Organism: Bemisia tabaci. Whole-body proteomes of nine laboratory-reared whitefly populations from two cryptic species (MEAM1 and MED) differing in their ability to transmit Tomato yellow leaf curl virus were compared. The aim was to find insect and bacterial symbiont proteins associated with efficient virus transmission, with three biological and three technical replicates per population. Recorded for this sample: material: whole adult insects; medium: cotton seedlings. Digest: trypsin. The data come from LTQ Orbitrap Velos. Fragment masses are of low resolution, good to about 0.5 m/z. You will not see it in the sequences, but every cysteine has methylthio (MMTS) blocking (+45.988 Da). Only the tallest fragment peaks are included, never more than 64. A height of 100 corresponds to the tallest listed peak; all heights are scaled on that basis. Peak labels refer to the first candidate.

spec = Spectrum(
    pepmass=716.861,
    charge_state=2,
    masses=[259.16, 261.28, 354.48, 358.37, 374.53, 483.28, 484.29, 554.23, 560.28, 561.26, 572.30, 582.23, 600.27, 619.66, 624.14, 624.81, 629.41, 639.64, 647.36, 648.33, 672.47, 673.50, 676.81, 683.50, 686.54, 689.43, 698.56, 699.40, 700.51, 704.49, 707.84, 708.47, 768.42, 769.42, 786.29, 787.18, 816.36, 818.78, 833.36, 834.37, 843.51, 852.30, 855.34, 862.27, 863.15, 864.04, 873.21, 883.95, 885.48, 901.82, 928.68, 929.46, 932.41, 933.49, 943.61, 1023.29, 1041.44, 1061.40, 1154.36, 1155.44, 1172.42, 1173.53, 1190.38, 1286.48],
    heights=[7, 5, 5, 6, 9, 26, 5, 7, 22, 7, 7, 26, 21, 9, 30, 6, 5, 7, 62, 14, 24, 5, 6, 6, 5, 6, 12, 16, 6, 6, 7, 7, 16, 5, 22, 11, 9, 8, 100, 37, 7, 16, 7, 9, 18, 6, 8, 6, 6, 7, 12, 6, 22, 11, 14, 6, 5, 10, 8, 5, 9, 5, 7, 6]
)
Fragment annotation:
833.36  y6
647.36  y5
834.37  y6 13C
483.28  b4-H2O
582.23  b5-H2O
560.28  y4
786.29  b6
932.41  y7
600.27  b5
648.33  y5 13C
787.18  b6 13C
933.49  y7 13C
1061.40  y8
816.36  y6-NH3
1172.42  b9
873.21  b7
707.84  precursor-H2O++
855.34  b7-H2O
561.26  y4 13C
572.30  a5
1041.44  b8-H2O
484.29  b4-H2O 13C
629.41  y5-H2O
Leading candidate: ELEEVWSWINK
Certainty: confident, 99%
Chemical formula: C67H97N15O20
Backbone bonds with an ion: 6 of 10
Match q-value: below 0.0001
Protein's organism: Bemisia tabaci
Measured neutral mass: 1431.707 Da